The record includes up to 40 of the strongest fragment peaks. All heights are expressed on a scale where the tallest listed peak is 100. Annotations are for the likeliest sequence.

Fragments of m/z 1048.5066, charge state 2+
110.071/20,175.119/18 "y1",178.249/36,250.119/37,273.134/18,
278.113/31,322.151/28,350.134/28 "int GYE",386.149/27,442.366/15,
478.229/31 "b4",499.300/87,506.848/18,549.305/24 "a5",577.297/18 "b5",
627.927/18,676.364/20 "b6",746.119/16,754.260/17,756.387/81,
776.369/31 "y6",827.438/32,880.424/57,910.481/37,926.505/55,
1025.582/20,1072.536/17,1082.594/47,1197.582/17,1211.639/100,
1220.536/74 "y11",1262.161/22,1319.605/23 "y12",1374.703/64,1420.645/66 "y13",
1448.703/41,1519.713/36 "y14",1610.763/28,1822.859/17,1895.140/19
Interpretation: KGYEVVTVSNGADAIEQC[Carbamidomethyl]R - probable, 90%
PTMs: carbamidomethylation on C18; Chemical formula: C87H142N26O32S; Monoisotopic mass: 2095.0004 Da; Error: -0.8 ppm; Share of listed intensity explained: 26%; Bond coverage: 7 of 18; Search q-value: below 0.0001; Precursor neutral mass: 2094.999 Da; Order not fixed by the main ion series: K1-E4, S9-D13, A14-C18

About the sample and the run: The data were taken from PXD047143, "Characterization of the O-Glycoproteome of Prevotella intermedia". This one is from Prevotella intermedia ATCC 25611 = DSM 20706. The sample: strain: ATCC 25611. Cleaved with trypsin. Acquired on Orbitrap Fusion Lumos.